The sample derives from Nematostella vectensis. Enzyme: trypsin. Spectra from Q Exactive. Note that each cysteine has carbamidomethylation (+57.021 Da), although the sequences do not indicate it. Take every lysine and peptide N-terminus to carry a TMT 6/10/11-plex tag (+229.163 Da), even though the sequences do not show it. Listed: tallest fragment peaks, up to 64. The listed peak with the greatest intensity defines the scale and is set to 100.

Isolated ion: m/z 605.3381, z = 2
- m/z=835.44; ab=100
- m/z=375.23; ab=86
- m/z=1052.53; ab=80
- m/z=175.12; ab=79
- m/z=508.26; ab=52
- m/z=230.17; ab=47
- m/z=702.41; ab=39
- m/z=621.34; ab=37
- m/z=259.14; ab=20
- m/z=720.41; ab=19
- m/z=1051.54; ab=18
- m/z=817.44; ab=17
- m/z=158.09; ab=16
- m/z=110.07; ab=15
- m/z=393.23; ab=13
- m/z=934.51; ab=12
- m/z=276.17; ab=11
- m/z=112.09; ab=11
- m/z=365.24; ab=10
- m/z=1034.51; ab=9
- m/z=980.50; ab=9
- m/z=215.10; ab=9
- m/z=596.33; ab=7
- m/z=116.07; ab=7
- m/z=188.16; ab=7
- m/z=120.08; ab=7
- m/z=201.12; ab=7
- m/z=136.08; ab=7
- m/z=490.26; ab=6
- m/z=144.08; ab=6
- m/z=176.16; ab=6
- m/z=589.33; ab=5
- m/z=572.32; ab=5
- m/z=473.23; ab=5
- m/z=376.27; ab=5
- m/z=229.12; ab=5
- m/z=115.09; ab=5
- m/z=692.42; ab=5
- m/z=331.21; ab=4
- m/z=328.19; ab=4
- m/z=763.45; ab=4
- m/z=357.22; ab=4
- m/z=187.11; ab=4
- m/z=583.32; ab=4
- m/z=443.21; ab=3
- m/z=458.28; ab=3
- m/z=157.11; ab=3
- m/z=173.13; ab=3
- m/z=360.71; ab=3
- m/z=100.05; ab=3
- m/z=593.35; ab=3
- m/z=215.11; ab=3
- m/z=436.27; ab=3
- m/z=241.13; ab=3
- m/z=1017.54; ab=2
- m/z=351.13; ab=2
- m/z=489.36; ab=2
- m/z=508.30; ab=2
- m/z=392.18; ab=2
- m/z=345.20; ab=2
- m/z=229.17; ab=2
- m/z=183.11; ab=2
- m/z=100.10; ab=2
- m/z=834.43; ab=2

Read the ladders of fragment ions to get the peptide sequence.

Since the precursor at m/z 605.3381 has charge 2+, its neutral mass is 1208.662 Da.

y ions, from the C-terminus, starting at water plus a proton (19.018):
y1 175.12: +156.10 = R
y2 276.17: +101.05 = T
y3 375.23: +99.06 = V
y4 490.26: +115.03 = D
y5 589.33: +99.07 = V
y6 702.41: +113.08 = L/I
y7 817.44: +115.03 = D
Delta (MH+ - last y): 392.23 = Y with the terminal +229.16

b-ion series, N-terminus onward, starting at 1.007 (a proton):
b1 393.23: +392.22 = Y with the terminal +229.16
b2 508.26: +115.03 = D
b3 621.34: +113.08 = L/I
b4 720.41: +99.07 = V
b5 835.44: +115.03 = D
b6 934.51: +99.07 = V
Difference between MH+ less water and the last b ion: 257.15 = a mass that would fit R + T

So the match is YDLVDVTR, and its mass works out to 1208.660 Da. Note that the steps do not separate L from I.

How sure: 99%
Peak annotations: 835.44 b5; 375.23 y3; 175.12 y1; 508.26 b2; 230.17 cleaved tag; 702.41 y6; 621.34 b3; 259.14 y2-NH3; 720.41 b4; 817.44 y7; 158.09 y1-NH3; 393.23 b1; 934.51 b6; 276.17 y2; 112.09 Imm-R-NH3; 365.24 a1; 215.10 int VD; 596.33 precursor-H2O 2+; 201.12 int VT; 136.08 Imm-Y; 490.26 y4; 589.33 y5; 473.23 y4-NH3; 229.12 int DL; 692.42 a4; 328.19 int DLV; 357.22 y3-H2O; 187.11 int VD-CO; 443.21 int DLVD; 157.11 y1-H2O; 173.13 int VT-CO; 593.35 a3; 1017.54 b7-H2O; 183.11 int VT-H2O